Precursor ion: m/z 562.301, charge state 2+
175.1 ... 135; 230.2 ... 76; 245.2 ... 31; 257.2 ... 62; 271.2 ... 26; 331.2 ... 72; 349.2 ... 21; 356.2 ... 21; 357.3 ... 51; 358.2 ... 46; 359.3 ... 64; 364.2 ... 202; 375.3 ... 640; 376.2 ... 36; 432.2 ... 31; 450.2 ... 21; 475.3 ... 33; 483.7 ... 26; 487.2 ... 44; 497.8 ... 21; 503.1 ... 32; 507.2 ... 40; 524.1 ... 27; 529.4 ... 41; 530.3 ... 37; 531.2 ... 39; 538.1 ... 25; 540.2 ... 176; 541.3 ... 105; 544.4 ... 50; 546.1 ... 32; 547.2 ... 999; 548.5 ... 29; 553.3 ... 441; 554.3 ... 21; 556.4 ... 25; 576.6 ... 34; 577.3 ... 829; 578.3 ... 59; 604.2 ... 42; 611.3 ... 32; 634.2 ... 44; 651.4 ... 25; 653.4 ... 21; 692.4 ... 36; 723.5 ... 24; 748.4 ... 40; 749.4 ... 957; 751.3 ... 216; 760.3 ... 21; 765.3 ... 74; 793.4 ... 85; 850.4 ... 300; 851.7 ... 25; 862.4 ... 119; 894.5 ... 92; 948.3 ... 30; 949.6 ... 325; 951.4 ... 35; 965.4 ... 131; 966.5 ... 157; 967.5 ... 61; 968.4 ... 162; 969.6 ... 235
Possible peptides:
1) (tmt)-EQFDLSR [0.99]
Modifications: a TMT 6/10/11-plex tag on the N-terminus
Matched intensity: 38%
Organism: Paratrimastix pyriformis
Precursor neutral mass: 1122.587 Da
Order not fixed by the main ion series: F3-D4
Annotated peaks:
m/z 175.1: y1
m/z 245.2: y2-NH3
m/z 331.2: a1
m/z 357.3: y3-H2O
m/z 359.3: b1
m/z 375.3: y3
m/z 376.2: y3 13C
m/z 487.2: b2
m/z 553.3: parent-H2O^2
m/z 748.4: y6-NH3
m/z 749.4: b4
m/z 765.3: y6
m/z 862.4: b5
m/z 949.6: b6

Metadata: Sample: Paratrimastix pyriformis. Recorded for this sample: material: cells; tmt channels: differential centrifugation subcellular fractions (LOPIT). The digest was prepared with trypsin. Mass spectrometer: Orbitrap Fusion. Fragmentation method: CID. Fragments were measured at unit resolution, so match them within 0.5 m/z.